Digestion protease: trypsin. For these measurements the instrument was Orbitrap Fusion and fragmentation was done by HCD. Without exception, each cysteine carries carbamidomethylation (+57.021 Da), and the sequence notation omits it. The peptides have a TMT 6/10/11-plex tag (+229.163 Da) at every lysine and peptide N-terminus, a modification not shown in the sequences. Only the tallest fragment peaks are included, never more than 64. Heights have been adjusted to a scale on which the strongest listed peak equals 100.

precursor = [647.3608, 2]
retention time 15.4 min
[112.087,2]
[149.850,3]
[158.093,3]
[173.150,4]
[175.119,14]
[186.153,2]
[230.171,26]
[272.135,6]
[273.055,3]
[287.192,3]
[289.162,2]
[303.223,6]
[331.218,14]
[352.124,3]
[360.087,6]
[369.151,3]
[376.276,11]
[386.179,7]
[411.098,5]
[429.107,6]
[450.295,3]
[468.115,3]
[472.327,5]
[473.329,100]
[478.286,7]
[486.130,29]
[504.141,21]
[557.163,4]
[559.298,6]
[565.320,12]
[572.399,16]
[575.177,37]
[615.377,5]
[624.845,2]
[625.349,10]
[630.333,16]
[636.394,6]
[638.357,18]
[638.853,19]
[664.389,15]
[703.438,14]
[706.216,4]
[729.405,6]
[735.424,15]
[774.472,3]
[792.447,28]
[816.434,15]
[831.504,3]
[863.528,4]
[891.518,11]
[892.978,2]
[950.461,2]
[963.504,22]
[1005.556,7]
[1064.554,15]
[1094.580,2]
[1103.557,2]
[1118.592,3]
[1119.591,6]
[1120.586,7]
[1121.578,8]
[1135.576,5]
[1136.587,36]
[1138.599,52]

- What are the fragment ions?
  112.087 -> R-NH3 immonium, 158.093 -> y1-NH3, 175.119 -> y1, 230.171 -> intact tag, 272.135 -> y2-NH3, 289.162 -> y2, 303.223 -> a1, 331.218 -> b1, 386.179 -> y3-NH3, 450.295 -> a2, 478.286 -> b2, 559.298 -> y5, 565.320 -> b3, 630.333 -> y6, 636.394 -> a4, 638.357 -> prec-H2O 2+, 638.853 -> prec-NH3 2+, 664.389 -> b4, 729.405 -> y7, 735.424 -> b5, 792.447 -> b6, 816.434 -> y8, 891.518 -> b7, 963.504 -> y9, 1005.556 -> b8, 1119.591 -> b9, 1120.586 -> b9 isotope

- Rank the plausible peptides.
  TFSVAGVNNR
Est. probability: 0.99

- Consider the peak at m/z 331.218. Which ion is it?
  That peak, m/z 331.218, is b1: the first residue (T), charge 1+.

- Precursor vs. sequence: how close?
  The calculated m/z is 647.3593, so the error is +2.4 ppm.

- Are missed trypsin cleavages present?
  No, none.

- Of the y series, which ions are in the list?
  y1, y2, y5, y6, y7, y8 and y9.